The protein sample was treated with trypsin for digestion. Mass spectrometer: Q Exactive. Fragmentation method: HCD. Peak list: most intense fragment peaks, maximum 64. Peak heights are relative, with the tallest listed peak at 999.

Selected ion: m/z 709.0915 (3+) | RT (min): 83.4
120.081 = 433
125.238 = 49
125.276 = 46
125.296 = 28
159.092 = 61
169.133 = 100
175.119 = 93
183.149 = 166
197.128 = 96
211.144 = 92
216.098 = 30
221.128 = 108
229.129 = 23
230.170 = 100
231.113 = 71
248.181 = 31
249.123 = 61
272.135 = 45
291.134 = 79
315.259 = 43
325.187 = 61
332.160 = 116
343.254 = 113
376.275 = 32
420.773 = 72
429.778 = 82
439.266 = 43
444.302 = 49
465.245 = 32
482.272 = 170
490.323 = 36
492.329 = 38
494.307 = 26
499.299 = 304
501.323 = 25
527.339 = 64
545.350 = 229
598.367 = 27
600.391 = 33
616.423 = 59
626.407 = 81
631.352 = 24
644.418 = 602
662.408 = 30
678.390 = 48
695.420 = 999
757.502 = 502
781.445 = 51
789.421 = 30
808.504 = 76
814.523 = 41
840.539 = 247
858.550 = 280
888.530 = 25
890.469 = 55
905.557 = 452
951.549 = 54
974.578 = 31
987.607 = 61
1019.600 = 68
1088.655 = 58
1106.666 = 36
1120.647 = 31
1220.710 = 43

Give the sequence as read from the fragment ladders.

Given a precursor m/z of 709.0915 and a charge of 3+, the neutral mass equals 2124.253 Da.

From a start of water plus a proton (19.018), the y ions read from the C-terminal end:
y1 175.119: +156.101 = R
y? 499.299: +324.180 = a gap that this step does not resolve
y? 598.367: +99.068 = V
y? 695.420: +97.053 = P
y? 808.504: +113.084 = L/I
y? 905.557: +97.053 = P
y? 1019.600: +114.043 = N
y? 1120.647: +101.047 = T
Last y ion to whole peptide (MH+): 1004.61 = a gap that this step does not resolve

In the b series, reading runs from the N-terminus and begins at a proton (1.007):
b1 343.254: +342.247 = L/I with the terminal +229.16
b2 444.302: +101.048 = T
b3 545.350: +101.048 = T
b4 644.418: +99.068 = V
b5 757.502: +113.084 = L/I
b6 858.550: +101.048 = T
b8 1106.666: +248.116 = a gap, perhaps F + T
b9 1220.710: +114.044 = N

From b 858.550, y 1120.647 and the neutral mass: 147.07 = F

Putting the steps together: [TMT6plex]-LTTVLTFTNPLPV[gap 324.180]R. This is not a full sequence. L is written for L/I.

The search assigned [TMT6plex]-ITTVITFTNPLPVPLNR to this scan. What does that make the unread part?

324.180: PLN, 324.180 by calculation
Calculated mass 2124.251 Da; observed 2124.253 Da.

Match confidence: 0.99
Labelled peaks:
imm(F): 120.081
internal PV-CO: 169.133
y1: 175.119
internal PL-CO: 183.149
internal PV: 197.128
internal PL: 211.144
internal TN: 216.098
internal TF-CO: 221.128
tag ion: 230.170
internal TF-H2O: 231.113
internal TF: 249.123
y2-NH3: 272.135
a1: 315.259
internal NPL: 325.187
b1: 343.254
b2: 444.302
y4-NH3: 482.272
y4: 499.299
b3-H2O: 527.339
b3: 545.350
y5: 598.367
a4: 616.423
b4-H2O: 626.407
b4: 644.418
y6-NH3: 678.390
y6: 695.420
b5: 757.502
y7: 808.504
b6-H2O: 840.539
b6: 858.550
y8-NH3: 888.530
y8: 905.557
b7-H2O: 987.607
y9: 1019.600
b8-H2O: 1088.655
b8: 1106.666
y10: 1120.647
b9: 1220.710